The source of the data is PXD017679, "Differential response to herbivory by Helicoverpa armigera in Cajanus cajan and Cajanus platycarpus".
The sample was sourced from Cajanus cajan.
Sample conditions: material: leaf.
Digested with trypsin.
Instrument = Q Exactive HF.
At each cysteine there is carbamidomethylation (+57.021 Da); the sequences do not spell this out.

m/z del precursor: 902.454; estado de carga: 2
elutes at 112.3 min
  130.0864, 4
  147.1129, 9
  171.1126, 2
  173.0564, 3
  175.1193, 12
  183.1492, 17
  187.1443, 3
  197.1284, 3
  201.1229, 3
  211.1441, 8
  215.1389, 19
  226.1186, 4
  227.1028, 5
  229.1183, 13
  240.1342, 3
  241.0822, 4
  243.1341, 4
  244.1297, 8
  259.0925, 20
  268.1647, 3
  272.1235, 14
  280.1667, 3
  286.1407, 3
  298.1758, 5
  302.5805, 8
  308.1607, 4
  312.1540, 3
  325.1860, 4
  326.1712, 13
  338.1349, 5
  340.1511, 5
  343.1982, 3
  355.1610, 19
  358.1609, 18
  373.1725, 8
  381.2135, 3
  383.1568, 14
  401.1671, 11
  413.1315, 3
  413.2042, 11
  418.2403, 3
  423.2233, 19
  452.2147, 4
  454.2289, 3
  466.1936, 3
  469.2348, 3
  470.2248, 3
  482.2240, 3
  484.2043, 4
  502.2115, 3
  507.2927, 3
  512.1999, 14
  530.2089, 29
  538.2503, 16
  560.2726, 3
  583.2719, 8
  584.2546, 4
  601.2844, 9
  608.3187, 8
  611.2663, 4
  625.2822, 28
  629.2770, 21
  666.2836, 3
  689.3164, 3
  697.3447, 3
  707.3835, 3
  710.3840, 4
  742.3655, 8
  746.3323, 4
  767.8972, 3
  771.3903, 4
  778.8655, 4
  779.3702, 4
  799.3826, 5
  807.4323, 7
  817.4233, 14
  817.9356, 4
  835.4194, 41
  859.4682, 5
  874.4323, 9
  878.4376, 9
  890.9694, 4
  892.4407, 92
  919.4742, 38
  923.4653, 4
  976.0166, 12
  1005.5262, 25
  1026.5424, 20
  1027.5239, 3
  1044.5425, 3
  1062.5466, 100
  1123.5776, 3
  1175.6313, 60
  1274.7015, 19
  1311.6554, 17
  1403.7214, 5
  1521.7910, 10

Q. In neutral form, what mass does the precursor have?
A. In daltons, 1802.893, from (m/z − 1.00728) × 2.

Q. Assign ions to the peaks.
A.
y1	147.11
y3	423.22
y4	538.25
y5	625.28
y7	835.42
y8	892.44
y9	1005.53
y10	1062.55
y11	1175.63
y12	1274.70
b2	173.06
b3	272.12
b4	401.17
b5	530.21
b6	629.28
b7	742.37
b8	799.38
y1-NH3	130.09
y8-H2O	874.43
y10-H2O	1044.54
y15-H2O++	807.43
b4-H2O	383.16
b5-H2O	512.20
b6-H2O	611.27
a3	244.13
a4	373.17
a5	502.21
a6	601.28
a8	771.39
internal-LG	171.11
internal-PL-CO	183.15
internal-LS	201.12
internal-PL	211.14
internal-VE	229.12
internal-EE-H2O	241.08
internal-EE	259.09
internal-LGP	268.16
internal-PLS-H2O	280.17
internal-GVE	286.14
internal-PLS	298.18
internal-GLGP	325.19
internal-VEE-H2O	340.15
internal-VEE	358.16
internal-PLSD	413.20
internal-PLSDF	560.27
internal-PLSDFE	689.32

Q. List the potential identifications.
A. N[+0.9840]GVEEVLGLGPLSDFEK
Confidence: confident

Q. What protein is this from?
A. Malate dehydrogenase (KK1_014685, A0A151SWU6), residues 301 to 317.

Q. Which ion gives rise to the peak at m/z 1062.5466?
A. That's y10 at m/z 1062.5466, in other words the last 10 residues (GLGPLSDFEK), charge 1+.